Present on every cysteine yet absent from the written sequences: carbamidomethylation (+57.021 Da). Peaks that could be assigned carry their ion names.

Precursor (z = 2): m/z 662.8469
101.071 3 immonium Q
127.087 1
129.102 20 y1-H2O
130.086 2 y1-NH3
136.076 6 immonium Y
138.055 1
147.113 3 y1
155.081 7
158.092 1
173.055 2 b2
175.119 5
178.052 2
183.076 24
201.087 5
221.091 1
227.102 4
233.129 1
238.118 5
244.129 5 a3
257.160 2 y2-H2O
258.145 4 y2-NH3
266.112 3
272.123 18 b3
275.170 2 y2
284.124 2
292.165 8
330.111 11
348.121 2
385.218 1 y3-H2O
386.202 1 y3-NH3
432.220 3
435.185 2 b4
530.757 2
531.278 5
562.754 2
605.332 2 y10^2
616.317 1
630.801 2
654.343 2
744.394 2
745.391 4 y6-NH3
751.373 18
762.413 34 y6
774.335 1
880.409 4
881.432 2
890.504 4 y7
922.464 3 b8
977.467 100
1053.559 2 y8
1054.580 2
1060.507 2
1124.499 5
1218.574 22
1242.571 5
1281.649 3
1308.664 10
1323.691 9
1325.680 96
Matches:
- DGVYKPYVQQK, 99%
Modified residues: none
Molecular formula: C61H93N15O18
Calculated mass: 1323.6823 Da
Observed mass: 1323.679 Da

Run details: Material from Flavobacterium johnsoniae was analysed. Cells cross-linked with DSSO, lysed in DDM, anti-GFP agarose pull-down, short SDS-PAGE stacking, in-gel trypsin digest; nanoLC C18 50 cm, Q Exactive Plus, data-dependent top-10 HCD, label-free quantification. The sample: strain: CJ1827 (streptomycin-resistant derivative of ATCC 17061); material: cell lysate; medium: Casitone Yeast Extract (CYE); extract: anti-GFP co-immunoprecipitation after DSSO cross-linking. Digestion enzyme: trypsin. The spectra were recorded on Q Exactive Plus. These are deconvoluted peaks, so an ion of higher charge, the precursor included, can appear at its 1+ m/z.